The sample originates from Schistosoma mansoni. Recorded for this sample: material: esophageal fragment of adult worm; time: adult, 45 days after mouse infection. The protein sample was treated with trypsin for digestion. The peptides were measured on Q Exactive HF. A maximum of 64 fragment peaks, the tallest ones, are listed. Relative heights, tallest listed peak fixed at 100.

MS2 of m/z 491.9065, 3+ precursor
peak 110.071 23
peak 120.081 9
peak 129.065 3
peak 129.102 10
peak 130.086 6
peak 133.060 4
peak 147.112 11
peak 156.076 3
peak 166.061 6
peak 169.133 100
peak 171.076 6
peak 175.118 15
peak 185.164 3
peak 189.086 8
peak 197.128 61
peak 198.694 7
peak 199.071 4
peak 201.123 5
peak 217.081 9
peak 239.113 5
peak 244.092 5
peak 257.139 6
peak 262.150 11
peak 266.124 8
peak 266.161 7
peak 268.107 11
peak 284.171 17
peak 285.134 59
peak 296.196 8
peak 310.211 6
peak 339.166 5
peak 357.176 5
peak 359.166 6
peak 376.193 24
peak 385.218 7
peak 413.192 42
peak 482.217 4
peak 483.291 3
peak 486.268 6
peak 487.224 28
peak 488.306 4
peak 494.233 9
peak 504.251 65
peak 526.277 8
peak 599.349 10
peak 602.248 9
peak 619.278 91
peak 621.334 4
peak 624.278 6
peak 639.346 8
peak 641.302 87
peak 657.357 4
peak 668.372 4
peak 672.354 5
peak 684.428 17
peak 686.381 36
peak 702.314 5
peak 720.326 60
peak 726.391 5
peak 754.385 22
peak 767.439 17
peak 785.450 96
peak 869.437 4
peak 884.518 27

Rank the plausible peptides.
- FHQLDITDQNSR, firm

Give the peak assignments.
y1 +R 175.118
y2 +S 262.150
y3 +N 376.193
y4 +Q 504.251
y5 +D 619.278
y6 +T 720.326
b2 +FH 285.134
b3 +Q 413.192
b4 +L 526.277
b5 +D 641.302
b6 +I 754.385
y3-NH3 359.166
y4-NH3 487.224
y5-NH3 602.248
y6-H2O 702.314
b5-NH3 624.278
a2 257.139
a6 726.391
TD-CO internal 189.086
TD-H2O internal 199.071
TD internal 217.081
DQ internal 244.092
HQ internal 266.124
QLD internal 357.176
HQLD internal 494.233
immonium H 110.071
immonium F 120.081

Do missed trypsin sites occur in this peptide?
No missed cleavages.

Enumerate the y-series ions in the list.
y1, y2, y3, y4, y5 and y6.